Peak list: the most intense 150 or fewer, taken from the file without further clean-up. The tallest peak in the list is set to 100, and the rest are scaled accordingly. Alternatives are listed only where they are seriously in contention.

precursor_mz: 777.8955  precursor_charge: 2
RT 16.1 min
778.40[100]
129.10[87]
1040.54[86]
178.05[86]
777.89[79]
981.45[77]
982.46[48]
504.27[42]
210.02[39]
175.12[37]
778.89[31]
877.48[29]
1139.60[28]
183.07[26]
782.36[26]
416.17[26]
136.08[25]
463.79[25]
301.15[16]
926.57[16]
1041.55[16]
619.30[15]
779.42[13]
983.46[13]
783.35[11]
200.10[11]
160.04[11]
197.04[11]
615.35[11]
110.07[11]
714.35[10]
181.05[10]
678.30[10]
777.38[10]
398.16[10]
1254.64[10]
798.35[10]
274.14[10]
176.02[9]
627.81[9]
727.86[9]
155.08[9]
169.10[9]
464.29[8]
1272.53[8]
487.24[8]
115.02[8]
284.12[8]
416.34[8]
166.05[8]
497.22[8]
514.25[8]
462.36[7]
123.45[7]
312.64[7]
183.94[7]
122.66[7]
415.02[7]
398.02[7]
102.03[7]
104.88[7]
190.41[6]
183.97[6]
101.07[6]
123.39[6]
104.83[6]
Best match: KGDDVYVYGRKPGT - 90%
Formula: C69H107N19O22 | Mass error: -4.7 ppm | Intensity explained: 28% | Bond coverage: 6 of 13 | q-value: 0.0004 | Protein's organism: Streptomyces coelicolor | Order taken from the database: K1-D3, V7-Y8, G9-K11, P12-T14
Ion assignments: immonium Y at 136.08 | b2-NH3+ at 169.10 | y3+ at 274.14 | b3-NH3+ at 284.12 | b3+ at 301.15 | b4-H2O+ at 398.16 | b4+ at 416.17 | b5-H2O+ at 497.22 | y6+ at 615.35 | y11-NH3++ at 619.30 | b6+ at 678.30 | prec++ at 777.89 | y8+ at 877.48 | y9+ at 1040.54 | y10+ at 1139.60 | y11+ at 1254.64

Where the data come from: Biological source: Streptomyces coelicolor A3(2). Experimental condition: strain: A3(2); material: 70S ribosome fraction; genotype: wblC deletion mutant; treatment: tetracycline; dose: 0.25 µg/ml; time: 2 h. Cleavage enzyme: trypsin. Spectra from Q Exactive, fragmentation method HCD.